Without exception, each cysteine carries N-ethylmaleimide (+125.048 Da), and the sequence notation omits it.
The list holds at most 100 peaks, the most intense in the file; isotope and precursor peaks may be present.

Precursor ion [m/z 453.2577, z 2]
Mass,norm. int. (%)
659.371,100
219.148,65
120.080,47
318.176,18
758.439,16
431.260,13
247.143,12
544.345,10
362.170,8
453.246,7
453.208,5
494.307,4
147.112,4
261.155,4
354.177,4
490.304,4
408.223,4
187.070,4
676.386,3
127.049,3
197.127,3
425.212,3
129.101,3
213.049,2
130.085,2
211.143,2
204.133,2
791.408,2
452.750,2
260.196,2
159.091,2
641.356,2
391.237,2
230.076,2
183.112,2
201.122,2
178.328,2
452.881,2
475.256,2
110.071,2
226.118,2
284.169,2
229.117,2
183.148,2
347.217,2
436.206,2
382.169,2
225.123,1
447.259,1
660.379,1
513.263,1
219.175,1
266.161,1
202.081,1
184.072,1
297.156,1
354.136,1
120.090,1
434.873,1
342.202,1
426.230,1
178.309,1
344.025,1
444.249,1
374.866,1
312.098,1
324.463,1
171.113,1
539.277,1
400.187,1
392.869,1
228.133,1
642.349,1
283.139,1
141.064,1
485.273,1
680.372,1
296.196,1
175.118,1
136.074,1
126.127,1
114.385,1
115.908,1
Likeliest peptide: FVDLLGGGK
Estimated confidence: secure
Modified residues: none
Molecular formula: C42H68N10O12
Theoretical neutral mass: 904.5018 Da
Precursor error: -1.1 ppm
Backbone bonds with an ion: 8 of 8
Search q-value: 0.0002
Precursor neutral mass: 904.501 Da
Residues whose order the peaks leave open: none
Assigned peaks: imm(F) at 120.080; y1-H2O at 129.101; y1-NH3 at 130.085; y1 at 147.112; int. LG at 171.113; int. DL-CO at 201.122; y2 at 204.133; a2 at 219.148; int. LGG at 228.133; int. DL at 229.117; b2 at 247.143; y3 at 261.155; y4 at 318.176; int. DLL at 342.202; b3 at 362.170; y5 at 431.260; p-H2O++ at 444.249; a4 at 447.259; b4 at 475.256; y6 at 544.345; y7-H2O at 641.356; y7-NH3 at 642.349; y7 at 659.371; y7 13C at 660.379; y8 at 758.439

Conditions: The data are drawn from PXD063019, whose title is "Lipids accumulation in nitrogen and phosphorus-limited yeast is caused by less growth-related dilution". Organisms in this study: Yarrowia lipolytica and Rhodotorula toruloides. Sample conditions: strain: IFO0880; material: cells; method: label-free data-dependent acquisition, Orbitrap Fusion Lumos. Digested with trypsin. Fragmentation was carried out by HCD.